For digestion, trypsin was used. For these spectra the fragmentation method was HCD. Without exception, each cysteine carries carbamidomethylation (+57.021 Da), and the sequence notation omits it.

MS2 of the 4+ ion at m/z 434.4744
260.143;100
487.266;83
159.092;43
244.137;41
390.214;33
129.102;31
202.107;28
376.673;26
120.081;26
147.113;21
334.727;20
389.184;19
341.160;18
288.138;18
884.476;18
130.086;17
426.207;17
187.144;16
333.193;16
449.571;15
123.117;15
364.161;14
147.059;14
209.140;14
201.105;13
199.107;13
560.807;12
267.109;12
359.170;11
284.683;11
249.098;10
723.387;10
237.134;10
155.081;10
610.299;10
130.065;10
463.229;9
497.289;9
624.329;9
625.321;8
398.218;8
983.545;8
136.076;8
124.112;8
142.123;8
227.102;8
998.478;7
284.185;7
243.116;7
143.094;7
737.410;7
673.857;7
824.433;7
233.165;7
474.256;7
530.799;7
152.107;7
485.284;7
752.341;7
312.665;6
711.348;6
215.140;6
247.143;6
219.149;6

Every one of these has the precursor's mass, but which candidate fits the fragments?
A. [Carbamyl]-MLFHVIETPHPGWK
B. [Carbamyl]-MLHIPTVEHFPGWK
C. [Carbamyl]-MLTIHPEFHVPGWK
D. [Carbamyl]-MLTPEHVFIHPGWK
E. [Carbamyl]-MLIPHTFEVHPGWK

Best fit: D
Per candidate, the matched b and y ions number 8 for A, 6 for B, 10 for C, 20 for D and 9 for E.

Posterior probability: 0.99
Assignments:
- imm(F), 120.081
- y1-H2O, 129.102
- y1-NH3, 130.086
- a1, 147.059
- y1, 147.113
- int(PG), 155.081
- imm(W), 159.092
- int(LT-CO), 187.144
- int(TP), 199.107
- int(HV-CO), 209.140
- int(LT), 215.140
- int(VF-CO), 219.149
- int(PE), 227.102
- int(HV), 237.134
- y4²⁺, 244.137
- int(VF), 247.143
- int(EH-H2O), 249.098
- a2, 260.143
- int(EH), 267.109
- b2, 288.138
- y5²⁺, 312.665
- y2, 333.193
- int(PGW), 341.160
- int(PEH), 364.161
- b6²⁺, 376.673
- b3, 389.184
- y3, 390.214
- int(FIH), 398.218
- b7²⁺, 426.207
- y11³⁺, 449.571
- int(PEHV), 463.229
- y4, 487.266
- int(HVFI), 497.289
- y9²⁺, 560.807
- int(PEHVF), 610.299
- y5, 624.329
- y10²⁺, 625.321
- y11²⁺, 673.857
- int(PEHVFI), 723.387
- y6, 737.410
- b6, 752.341
- y7, 884.476
- y8, 983.545
- b8, 998.478